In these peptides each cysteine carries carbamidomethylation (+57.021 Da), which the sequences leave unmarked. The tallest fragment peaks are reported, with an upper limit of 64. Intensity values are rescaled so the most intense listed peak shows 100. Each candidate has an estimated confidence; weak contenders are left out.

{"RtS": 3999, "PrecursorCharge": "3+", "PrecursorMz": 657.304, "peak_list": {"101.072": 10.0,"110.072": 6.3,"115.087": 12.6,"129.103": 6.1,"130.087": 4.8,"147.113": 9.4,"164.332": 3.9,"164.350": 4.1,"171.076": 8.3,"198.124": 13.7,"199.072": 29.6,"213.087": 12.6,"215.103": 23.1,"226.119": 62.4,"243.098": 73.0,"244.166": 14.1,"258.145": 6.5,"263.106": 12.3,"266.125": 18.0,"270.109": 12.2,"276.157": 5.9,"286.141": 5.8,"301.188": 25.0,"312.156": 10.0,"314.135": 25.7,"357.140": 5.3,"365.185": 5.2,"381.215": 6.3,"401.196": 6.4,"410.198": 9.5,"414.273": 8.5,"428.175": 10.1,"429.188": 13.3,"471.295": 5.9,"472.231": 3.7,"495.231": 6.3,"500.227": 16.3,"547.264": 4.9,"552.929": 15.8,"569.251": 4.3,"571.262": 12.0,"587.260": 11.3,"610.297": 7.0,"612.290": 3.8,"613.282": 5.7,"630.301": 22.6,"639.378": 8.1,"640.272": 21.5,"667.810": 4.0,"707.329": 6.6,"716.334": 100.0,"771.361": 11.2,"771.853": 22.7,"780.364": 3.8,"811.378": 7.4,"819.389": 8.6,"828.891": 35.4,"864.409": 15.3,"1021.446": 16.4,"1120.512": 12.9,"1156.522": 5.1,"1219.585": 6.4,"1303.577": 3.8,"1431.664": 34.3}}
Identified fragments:
101.072 imm Q
129.103 y1-18
130.087 y1-17
147.113 y1
198.124 int. PQ-28
213.087 int. PD
215.103 a2
226.119 int. PQ
243.098 b2
258.145 y2-18
276.157 y2
286.141 a3
312.156 int. PDV
314.135 b3
401.196 y6-18^2
410.198 y6^2
552.929 y14^3
610.297 y10^2
613.282 int. PDVVSD
667.810 y11^2
707.329 y12-18^2
716.334 y12^2
771.361 y13-18^2
771.853 y13-17^2
780.364 y13^2
819.389 y6
828.891 y14^2
864.409 y15^2
1021.446 y8
1120.512 y9
1219.585 y10
1431.664 y12
Best hit: [Delta:H(2)C(2)]-TDAPQPDVVSDEREEEK, leaning, 80%

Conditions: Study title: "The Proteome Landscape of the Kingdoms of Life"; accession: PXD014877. Conditions of this sample: organism: Gallus gallus; fraction: high-pH fraction 7. Protease used: trypsin. Instrument: Q Exactive, HCD.